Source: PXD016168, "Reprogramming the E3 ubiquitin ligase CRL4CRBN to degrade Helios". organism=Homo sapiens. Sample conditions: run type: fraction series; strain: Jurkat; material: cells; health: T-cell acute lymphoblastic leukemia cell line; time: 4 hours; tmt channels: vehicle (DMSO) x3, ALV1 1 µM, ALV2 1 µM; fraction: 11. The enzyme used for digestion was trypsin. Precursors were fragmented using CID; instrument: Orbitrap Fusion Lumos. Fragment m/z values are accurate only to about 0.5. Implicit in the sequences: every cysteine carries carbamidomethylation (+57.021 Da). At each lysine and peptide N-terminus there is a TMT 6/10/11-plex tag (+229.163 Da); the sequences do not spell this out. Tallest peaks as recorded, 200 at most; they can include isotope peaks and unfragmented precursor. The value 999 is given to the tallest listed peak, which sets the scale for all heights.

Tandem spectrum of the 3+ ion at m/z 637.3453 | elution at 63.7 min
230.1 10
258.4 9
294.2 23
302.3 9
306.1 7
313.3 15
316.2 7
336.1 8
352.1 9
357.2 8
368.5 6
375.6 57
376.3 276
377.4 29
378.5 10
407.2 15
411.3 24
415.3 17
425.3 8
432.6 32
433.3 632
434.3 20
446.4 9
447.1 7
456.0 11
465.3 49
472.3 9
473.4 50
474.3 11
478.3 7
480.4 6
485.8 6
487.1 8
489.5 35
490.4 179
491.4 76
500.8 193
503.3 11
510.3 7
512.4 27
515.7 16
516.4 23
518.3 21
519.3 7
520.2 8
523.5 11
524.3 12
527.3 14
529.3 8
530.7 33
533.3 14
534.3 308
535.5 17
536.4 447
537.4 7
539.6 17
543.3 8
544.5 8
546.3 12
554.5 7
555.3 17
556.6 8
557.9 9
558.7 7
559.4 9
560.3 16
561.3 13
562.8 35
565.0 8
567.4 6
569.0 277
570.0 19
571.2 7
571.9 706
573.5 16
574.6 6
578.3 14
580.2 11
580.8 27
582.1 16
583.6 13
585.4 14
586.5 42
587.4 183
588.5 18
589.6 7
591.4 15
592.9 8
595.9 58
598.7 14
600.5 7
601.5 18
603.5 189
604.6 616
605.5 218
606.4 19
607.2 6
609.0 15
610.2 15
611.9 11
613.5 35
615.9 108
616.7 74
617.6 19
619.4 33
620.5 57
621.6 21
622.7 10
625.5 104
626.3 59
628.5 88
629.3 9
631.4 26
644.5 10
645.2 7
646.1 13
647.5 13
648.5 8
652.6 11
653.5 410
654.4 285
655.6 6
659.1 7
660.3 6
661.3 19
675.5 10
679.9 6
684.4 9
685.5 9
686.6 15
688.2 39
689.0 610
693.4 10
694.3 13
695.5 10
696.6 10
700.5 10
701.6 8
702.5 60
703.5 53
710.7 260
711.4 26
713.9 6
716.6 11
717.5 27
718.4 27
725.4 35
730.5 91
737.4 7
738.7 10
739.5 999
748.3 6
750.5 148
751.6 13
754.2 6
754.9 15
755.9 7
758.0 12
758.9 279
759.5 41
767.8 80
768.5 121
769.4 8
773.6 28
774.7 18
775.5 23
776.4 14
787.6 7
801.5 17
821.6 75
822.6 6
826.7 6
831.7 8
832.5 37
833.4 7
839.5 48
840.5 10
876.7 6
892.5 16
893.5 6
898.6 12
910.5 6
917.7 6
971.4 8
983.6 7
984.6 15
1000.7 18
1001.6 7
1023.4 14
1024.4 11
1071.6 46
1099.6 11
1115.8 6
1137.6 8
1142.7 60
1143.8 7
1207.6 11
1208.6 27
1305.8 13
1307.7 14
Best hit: CQSLGGPAAAYATGK, secure
Mods: only the fixed ones
Formula: C77[13C]8H138N20[15N]2O25S
Monoisotopic mass: 1909.0133 Da
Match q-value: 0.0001
Observed mass: 1909.014 Da
Order taken from the database: C1-Q2, S3-G5, Y11-A12
Marked peaks:
- 376.3: y1
- 433.3: y2
- 534.3: y3
- 768.5: y5
- 839.5: y6
- 518.3: b2
- 775.5: b5
- 832.5: b6
- 465.3: b7 2+
- 500.8: b8 2+
- 1071.6: b9
- 536.4: b9 2+
- 1142.7: b10
- 571.9: b10 2+
- 689.0: b12 2+
- 739.5: b13 2+
- 767.8: b14 2+
- 516.4: y3-H2O
- 750.5: y5-H2O
- 821.6: y6-H2O
- 562.8: b10-H2O 2+
- 730.5: b13-H2O 2+
- 758.9: b14-H2O 2+
- 490.4: a2
- 587.4: y4-H2O or b3-H2O
- 653.5: y12 2+ or b11 2+
- 377.4: y1 iso1
- 434.3: y2 iso1
- 519.3: b2 iso1
- 535.5: y3 iso1
- 751.6: y5-H2O iso1
- 769.4: y5 iso1
- 776.4: b5 iso1
- 822.6: y6-H2O iso1
- 833.4: b6 iso1
- 840.5: y6 iso1
- 1143.8: b10 iso1